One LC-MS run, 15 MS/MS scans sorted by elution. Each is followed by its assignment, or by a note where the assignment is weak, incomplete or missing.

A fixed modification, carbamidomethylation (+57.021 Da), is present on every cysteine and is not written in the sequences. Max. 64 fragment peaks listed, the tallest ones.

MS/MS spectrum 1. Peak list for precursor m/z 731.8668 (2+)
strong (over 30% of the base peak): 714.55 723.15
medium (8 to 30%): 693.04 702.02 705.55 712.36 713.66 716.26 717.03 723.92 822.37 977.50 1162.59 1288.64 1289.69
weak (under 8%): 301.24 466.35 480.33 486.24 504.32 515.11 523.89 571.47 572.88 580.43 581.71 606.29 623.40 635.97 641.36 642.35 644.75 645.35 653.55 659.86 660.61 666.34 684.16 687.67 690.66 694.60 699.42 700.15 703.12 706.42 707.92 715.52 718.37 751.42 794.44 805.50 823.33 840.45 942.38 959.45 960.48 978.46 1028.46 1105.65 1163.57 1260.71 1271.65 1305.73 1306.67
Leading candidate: GSRGQHQAHSLER - 0.99
Chemical formula: C58H95N25O20 | Precursor mass error: +0.4 ppm | Share of listed intensity explained: 48% | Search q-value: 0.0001 | Organism: Mus musculus
Annotation:
  301.24 b3
  504.32 y4
  606.29 b6-NH3
  641.36 y5
  659.86 y11++
  712.36 y6
  723.15 prec-H2O++
  751.42 b7
  794.44 a8
  822.37 b8
  840.45 y7
  942.38 b9-NH3
  977.50 y8
  978.46 y8 M+1
  1028.46 b10-H2O
  1105.65 y9
  1162.59 y10
  1163.57 y10 M+1
  1260.71 a12
  1271.65 b12-NH3
  1288.64 b12
  1289.69 b12 M+1

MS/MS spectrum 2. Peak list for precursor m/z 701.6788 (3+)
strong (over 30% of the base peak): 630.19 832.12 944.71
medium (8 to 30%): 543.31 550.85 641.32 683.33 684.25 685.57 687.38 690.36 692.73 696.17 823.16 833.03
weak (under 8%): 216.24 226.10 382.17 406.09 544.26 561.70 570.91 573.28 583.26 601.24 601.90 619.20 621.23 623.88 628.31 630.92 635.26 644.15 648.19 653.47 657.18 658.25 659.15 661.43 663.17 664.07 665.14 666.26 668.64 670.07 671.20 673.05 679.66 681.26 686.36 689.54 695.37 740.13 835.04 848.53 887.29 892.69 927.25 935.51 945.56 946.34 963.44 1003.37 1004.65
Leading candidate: SKPQPSSPGHHDSSQVQATK - 0.99
Chemical formula: C87H139N29O32 | Precursor mass error: +0.2 ppm | Share of listed intensity explained: 49% | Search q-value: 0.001 | Organism: Mus musculus
Annotation:
  216.24 b2
  550.85 y10++
  570.91 b11++
  628.31 b12++
  630.19 y18+++
  687.38 y13-H2O++
  823.16 y16-H2O++
  832.12 y16++
  944.71 y18++
  963.44 y9
  1003.37 b10

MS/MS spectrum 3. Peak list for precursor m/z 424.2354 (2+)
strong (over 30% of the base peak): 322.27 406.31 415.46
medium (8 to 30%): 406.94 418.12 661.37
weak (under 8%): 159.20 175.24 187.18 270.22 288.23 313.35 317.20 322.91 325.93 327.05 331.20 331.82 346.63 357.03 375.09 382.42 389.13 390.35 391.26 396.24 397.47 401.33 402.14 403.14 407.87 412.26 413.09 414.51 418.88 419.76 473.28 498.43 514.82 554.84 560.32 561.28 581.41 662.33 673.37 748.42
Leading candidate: VSTSGQIR - 0.99
Chemical formula: C34H62N12O13 | Precursor mass error: +0.4 ppm | Share of listed intensity explained: 40% | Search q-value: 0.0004 | Organism: Mus musculus
Annotation:
  159.20 a2
  187.18 b2
  322.27 y6-H2O++
  331.20 y6++
  415.46 prec-H2O++
  473.28 y4
  661.37 y6
  662.33 y6 M+1
  748.42 y7

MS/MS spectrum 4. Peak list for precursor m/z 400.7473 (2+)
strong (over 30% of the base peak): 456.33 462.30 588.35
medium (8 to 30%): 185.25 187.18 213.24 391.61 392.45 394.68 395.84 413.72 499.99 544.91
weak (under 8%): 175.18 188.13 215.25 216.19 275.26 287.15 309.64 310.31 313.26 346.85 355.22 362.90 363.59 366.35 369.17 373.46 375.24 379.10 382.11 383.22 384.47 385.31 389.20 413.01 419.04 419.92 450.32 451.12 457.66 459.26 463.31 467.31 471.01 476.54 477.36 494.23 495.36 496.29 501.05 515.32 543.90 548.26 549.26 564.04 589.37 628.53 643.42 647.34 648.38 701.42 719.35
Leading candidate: VLEAIQK - 0.35; or VLPESKK - 0.15; or something else - 0.50
Annotation for the first candidate:
  185.25 a2
  213.24 b2
  275.26 y2
  391.61 prec-H2O++
  459.26 y4
  588.35 y5
  589.37 y5 M+1
  701.42 y6

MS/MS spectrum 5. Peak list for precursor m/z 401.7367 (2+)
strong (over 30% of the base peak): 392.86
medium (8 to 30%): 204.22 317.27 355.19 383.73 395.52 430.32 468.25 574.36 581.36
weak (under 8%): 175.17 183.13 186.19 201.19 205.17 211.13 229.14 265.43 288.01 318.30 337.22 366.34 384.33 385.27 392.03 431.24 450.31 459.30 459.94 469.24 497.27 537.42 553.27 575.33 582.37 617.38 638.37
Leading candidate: EVGSIIGK - 0.90
Chemical formula: C35H63N9O12 | Precursor mass error: -1.0 ppm | Share of listed intensity explained: 78% | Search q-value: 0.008
Annotation:
  204.22 y2
  211.13 b2-H2O
  317.27 y3
  337.22 y7++
  355.19 b4-H2O
  392.86 prec-H2O++
  430.32 y4
  431.24 y4 M+1
  468.25 b5-H2O
  469.24 b5-H2O M+1
  574.36 y6
  575.33 y6 M+1
  581.36 b6-H2O
  582.37 b6-H2O M+1

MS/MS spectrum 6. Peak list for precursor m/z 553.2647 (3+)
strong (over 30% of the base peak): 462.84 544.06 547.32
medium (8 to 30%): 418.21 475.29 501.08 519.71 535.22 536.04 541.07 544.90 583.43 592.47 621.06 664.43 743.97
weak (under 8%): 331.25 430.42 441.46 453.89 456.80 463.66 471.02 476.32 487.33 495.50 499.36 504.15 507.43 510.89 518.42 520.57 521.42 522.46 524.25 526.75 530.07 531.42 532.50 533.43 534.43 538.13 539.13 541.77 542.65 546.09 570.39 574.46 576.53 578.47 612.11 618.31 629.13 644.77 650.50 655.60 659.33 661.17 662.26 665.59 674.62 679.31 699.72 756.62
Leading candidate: RAETFGGYDSVGSPSK - 0.98
Chemical formula: C71H108N20O26 | Precursor mass error: -1.3 ppm | Share of listed intensity explained: 23% | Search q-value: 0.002 | Organism: Mus musculus
Annotation:
  418.21 y4
  475.29 y5
  476.32 y5 M+1
  547.32 prec-H2O+++
  583.43 b11-H2O++
  592.47 b11++
  621.06 b12++
  664.43 b13++

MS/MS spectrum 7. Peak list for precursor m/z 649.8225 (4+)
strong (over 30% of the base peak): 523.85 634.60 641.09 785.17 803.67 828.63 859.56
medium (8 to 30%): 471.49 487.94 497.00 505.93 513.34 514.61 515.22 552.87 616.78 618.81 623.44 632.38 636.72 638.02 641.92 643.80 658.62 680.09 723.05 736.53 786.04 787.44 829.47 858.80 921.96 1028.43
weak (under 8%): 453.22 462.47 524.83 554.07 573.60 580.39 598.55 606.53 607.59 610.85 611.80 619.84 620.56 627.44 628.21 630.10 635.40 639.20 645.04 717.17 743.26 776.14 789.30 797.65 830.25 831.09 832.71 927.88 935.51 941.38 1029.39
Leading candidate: TSSDHTNPTSPLLVKPSDLSEENK - 0.90
Chemical formula: C109H178N30O43 | Precursor mass error: -2.1 ppm | Share of listed intensity explained: 38% | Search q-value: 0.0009 | Organism: Mus musculus
Annotation:
  471.49 b9++
  523.85 y14+++
  552.87 y15+++
  618.81 y17+++
  623.44 y11++
  680.09 y12++
  736.53 y13++ or b21+++
  743.26 b7
  785.17 y14++
  803.67 y22+++
  828.63 y15++
  941.38 b9
  1028.43 b10
  1029.39 b10 M+1

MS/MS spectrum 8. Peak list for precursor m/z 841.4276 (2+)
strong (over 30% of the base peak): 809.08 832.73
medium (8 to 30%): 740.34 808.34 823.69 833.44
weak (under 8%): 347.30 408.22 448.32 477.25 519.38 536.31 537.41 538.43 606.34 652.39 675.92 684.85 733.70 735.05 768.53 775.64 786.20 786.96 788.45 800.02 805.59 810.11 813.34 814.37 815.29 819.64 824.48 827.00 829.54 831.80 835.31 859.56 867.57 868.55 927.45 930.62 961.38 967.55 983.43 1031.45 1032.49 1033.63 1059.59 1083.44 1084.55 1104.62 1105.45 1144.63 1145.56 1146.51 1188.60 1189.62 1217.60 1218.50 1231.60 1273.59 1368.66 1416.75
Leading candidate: QHEVEEAANILTATR - 0.99
Chemical formula: C70H116N22O26 | Precursor mass error: -1.5 ppm | Share of listed intensity explained: 38% | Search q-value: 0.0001 | Organism: Mus musculus
Annotation:
  347.30 y3
  448.32 y4
  477.25 b4-NH3
  606.34 b5-NH3
  788.45 y7
  832.73 prec-H2O++
  859.56 y8
  930.62 y9
  1059.59 y10
  1104.62 b10-NH3
  1105.45 b10-NH3 M+1
  1188.60 y11
  1189.62 y11 M+1
  1217.60 b11-NH3
  1218.50 b11-NH3 M+1
  1416.75 y13

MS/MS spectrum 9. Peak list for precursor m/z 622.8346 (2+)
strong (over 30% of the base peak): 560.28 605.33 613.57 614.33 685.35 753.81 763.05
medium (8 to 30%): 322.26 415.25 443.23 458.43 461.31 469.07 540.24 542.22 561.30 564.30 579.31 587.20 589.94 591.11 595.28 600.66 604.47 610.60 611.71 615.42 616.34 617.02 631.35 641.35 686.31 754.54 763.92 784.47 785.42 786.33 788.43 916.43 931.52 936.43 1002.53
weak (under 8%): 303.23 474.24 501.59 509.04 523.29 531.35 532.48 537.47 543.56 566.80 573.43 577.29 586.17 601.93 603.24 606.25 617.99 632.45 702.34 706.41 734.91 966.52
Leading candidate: EIAFVAPVDQR - 0.99
Chemical formula: C56H89N15O17 | Precursor mass error: -1.2 ppm | Share of listed intensity explained: 45% | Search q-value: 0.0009 | Organism: Mus musculus
Annotation:
  303.23 y2
  443.23 b4-H2O
  461.31 b4
  542.22 b5-H2O
  560.28 b5
  561.30 b5 M+1
  613.57 prec-H2O++
  614.33 y5
  615.42 y5 M+1
  631.35 b6
  632.45 b6 M+1
  685.35 y6
  686.31 y6 M+1
  784.47 y7
  785.42 y7 M+1
  931.52 y8
  1002.53 y9

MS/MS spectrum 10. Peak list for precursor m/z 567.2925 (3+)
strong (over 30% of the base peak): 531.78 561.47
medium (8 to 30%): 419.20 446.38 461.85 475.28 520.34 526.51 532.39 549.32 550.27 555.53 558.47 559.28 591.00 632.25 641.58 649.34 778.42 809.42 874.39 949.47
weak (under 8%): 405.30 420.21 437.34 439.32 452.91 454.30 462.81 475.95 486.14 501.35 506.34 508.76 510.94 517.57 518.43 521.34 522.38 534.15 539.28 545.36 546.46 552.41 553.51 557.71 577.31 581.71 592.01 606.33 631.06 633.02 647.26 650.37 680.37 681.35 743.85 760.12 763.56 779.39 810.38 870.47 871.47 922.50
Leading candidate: AHSVSVVELEETPFR - 0.99
Chemical formula: C75H118N20O25 | Precursor mass error: -1.2 ppm | Share of listed intensity explained: 47% | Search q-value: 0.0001 | Organism: Mus musculus
Annotation:
  419.20 y3
  420.21 y3 M+1
  446.38 y7++
  461.85 b9++
  520.34 y4
  521.34 y4 M+1
  526.51 b10++
  561.47 prec-H2O+++
  591.00 b11++
  632.25 y5-NH3 or b12-H2O++
  641.58 b12++
  649.34 y5
  650.37 y5 M+1
  680.37 b7
  778.42 y6
  779.39 y6 M+1
  809.42 b8
  810.38 b8 M+1
  874.39 y7-NH3
  922.50 b9

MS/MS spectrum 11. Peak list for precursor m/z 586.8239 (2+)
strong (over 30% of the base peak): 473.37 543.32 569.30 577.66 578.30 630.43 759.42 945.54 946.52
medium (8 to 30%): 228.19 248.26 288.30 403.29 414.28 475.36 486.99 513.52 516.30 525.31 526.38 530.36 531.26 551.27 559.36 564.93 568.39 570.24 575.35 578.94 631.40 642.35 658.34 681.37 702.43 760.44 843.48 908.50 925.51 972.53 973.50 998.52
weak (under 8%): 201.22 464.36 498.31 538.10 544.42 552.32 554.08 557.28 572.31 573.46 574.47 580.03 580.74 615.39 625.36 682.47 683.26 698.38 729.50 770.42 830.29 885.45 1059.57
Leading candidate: AEKFQAHLTK - 0.65; or something else - 0.35
Annotation:
  201.22 b2
  248.26 y2
  486.99 y8++
  498.31 y4
  551.27 y9++ or y5-H2O
  569.30 y5
  570.24 y5 M+1
  578.30 prec-H2O++
  658.34 b6-NH3
  908.50 b8-NH3
  925.51 b8
  972.53 y8
  973.50 y8 M+1

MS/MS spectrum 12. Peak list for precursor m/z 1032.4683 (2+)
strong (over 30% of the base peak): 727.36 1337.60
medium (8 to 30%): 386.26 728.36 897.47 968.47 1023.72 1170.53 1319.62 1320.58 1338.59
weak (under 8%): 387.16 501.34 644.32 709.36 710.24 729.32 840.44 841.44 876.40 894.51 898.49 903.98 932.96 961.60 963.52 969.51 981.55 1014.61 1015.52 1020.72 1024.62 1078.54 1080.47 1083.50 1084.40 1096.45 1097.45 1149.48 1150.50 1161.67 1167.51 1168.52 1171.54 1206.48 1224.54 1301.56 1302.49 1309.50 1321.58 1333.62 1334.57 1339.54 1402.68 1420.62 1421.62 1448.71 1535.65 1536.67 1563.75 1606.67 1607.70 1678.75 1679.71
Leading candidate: WASLADSYSDAGLPEDGPGR - 0.99
Chemical formula: C89H130N24O33 | Precursor mass error: -0.6 ppm | Share of listed intensity explained: 89% | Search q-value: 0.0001 | Organism: Mus musculus
Annotation:
  386.26 y4
  387.16 y4 M+1
  644.32 b6
  709.36 y7-H2O
  727.36 y7
  728.36 y7 M+1
  840.44 y8
  841.44 y8 M+1
  876.40 b8-H2O
  894.51 b8
  897.47 y9
  898.49 y9 M+1
  903.98 y18++
  963.52 b9-H2O
  968.47 y10
  969.51 y10 M+1
  981.55 b9
  1023.72 prec-H2O++
  1078.54 b10-H2O
  1083.50 y11
  1084.40 y11 M+1
  1096.45 b10
  1097.45 b10 M+1
  1149.48 b11-H2O
  1167.51 b11
  1168.52 b11 M+1
  1170.53 y12
  1171.54 y12 M+1
  1206.48 b12-H2O
  1224.54 b12
  1319.62 b13-H2O
  1320.58 b13-H2O M+1
  1333.62 y13
  1334.57 y13 M+1
  1337.60 b13
  1338.59 b13 M+1
  1402.68 y14-H2O
  1420.62 y14
  1421.62 y14 M+1
  1535.65 y15
  1536.67 y15 M+1
  1563.75 b15
  1606.67 y16
  1607.70 y16 M+1
  1678.75 b16
  1679.71 b16 M+1

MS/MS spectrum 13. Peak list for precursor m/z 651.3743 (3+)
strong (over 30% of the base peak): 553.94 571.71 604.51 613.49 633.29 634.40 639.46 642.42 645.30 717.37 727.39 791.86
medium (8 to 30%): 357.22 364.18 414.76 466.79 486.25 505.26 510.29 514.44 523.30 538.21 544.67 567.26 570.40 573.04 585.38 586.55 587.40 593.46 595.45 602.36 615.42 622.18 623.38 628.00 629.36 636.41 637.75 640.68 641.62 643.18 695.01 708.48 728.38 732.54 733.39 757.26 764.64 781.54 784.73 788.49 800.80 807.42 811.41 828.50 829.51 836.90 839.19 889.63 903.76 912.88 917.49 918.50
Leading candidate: SSPVPETILTVTPAATVLR - 0.90
Chemical formula: C87H150N22O28 | Precursor mass error: +1.1 ppm | Share of listed intensity explained: 28% | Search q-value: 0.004 | Organism: Mus musculus
Annotation:
  553.94 b11-H2O++
  571.71 y11++
  604.51 b12-H2O++
  613.49 b12++
  628.00 y12++
  645.30 prec-H2O+++
  727.39 y7
  728.38 y7 M+1
  791.86 y15++
  811.41 b8
  828.50 y8
  829.51 y8 M+1
  889.63 y17++ or b18++

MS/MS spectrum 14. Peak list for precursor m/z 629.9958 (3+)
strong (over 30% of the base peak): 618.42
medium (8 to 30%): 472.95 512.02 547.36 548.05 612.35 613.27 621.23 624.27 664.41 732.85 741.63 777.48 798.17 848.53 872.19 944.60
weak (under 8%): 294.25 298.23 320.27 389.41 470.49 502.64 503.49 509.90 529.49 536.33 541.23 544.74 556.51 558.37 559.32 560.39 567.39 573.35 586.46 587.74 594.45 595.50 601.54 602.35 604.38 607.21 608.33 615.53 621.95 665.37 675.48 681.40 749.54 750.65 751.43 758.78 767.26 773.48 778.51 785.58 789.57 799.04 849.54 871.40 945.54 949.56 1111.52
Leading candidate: [Acetyl]-MIVPLQGAQMLQM[Oxidation]LEK - 0.90
Chemical formula: C82H142N20O24S3 | Precursor mass error: -0.7 ppm | Share of listed intensity explained: 23% | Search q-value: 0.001 | Organism: Mus musculus
Annotation:
  536.33 y4
  547.36 b10-H2O++
  624.27 prec-H2O+++
  664.41 y5
  665.37 y5 M+1
  741.63 b13-H2O++
  777.48 y6
  778.51 y6 M+1
  798.17 b14-H2O++
  1111.52 b10

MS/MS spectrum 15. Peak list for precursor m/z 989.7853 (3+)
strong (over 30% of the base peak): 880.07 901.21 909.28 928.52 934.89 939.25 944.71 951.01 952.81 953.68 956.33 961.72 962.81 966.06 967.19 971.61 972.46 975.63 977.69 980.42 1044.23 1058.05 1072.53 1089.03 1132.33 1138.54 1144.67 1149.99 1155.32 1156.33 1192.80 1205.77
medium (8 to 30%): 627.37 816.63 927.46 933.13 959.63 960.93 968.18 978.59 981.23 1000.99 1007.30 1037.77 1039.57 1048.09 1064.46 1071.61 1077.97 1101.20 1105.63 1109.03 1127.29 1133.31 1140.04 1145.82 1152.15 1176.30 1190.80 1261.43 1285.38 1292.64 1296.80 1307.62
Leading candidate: no peptide assigned

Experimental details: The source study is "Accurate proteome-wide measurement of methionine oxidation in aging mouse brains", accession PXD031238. The sample comes from Mus musculus. Sample details: strain: C57BL/6; material: brain cortex. The sample was digested using trypsin. Note that the data were acquired on Orbitrap Fusion Lumos with CID fragmentation. MS2 resolution: low (0.5 m/z tolerance).